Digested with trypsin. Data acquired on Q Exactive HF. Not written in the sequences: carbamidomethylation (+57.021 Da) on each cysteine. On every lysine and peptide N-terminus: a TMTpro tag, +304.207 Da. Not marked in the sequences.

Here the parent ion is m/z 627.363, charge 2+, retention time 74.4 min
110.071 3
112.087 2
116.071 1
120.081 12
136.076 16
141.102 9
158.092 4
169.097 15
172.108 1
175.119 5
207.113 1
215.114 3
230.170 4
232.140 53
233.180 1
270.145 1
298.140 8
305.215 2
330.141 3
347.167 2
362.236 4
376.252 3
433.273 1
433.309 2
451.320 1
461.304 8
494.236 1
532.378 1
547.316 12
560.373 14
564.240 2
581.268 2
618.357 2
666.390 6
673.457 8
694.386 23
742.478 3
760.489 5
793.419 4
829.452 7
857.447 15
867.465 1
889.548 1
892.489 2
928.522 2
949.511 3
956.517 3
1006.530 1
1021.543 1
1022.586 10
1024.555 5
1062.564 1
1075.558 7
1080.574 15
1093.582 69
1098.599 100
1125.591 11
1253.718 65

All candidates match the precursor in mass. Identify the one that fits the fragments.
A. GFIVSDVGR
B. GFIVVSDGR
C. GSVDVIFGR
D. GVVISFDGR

Option D. How many b and y ions match? 5 for A, 6 for B, 5 for C and 13 for D.

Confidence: 0.99
Peak annotations: 112.09: imm. R-NH3, 120.08: imm. F, 158.09: y1-NH3, 175.12: y1, 215.11: y2-NH3, 232.14: y2, 305.22: tag ion, 330.14: y3-NH3, 347.17: y3, 362.24: b1, 433.31: a2, 461.30: b2, 494.24: y4, 532.38: a3, 560.37: b3, 564.24: y5-NH3, 581.27: y5, 618.36: precursor-H2O 2+, 673.46: b4, 742.48: b5-H2O, 760.49: b5, 793.42: y7, 889.55: b6-H2O, 892.49: y8, 1022.59: b7, 1253.72: precursor